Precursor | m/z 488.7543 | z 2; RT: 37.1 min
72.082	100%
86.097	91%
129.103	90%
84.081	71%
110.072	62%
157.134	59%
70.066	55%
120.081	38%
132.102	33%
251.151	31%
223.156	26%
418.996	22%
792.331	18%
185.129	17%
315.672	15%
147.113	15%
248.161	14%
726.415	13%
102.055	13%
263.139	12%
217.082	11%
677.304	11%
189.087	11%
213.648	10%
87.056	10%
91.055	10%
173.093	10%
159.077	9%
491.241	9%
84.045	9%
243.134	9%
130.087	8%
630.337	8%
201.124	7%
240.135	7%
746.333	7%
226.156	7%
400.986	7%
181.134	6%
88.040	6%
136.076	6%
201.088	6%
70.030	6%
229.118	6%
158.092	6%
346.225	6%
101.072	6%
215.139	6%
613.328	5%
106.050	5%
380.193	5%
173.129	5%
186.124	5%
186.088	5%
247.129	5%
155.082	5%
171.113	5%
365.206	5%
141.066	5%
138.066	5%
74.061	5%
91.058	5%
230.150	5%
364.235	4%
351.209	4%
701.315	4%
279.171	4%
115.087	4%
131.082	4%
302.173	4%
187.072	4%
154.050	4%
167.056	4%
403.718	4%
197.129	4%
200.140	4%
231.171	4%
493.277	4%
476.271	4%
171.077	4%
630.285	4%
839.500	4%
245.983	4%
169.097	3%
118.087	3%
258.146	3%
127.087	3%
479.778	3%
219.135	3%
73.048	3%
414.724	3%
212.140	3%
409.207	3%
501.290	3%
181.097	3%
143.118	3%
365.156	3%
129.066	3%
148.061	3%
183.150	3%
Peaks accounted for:
72.08,imm V
84.05,imm E-H2O
84.08,imm K-NH3
86.10,imm L/I
87.06,imm N
102.06,imm E
132.10,y1
189.09,a2
217.08,b2
231.17,y2
365.16,b7-NH3^2
746.33,b7
Possible identities: {"SEEKASNVL": "25%"}
Measured neutral mass: 975.494 Da

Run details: Sample organism: Homo sapiens. Conditions of this sample: strain: HAP1; material: cultured cells; extract: HLA class I immunopeptides (W6/32 immunoprecipitation). No digest: the peptides were measured without adding a protease. How were the spectra acquired? On Q Exactive HF, using HCD.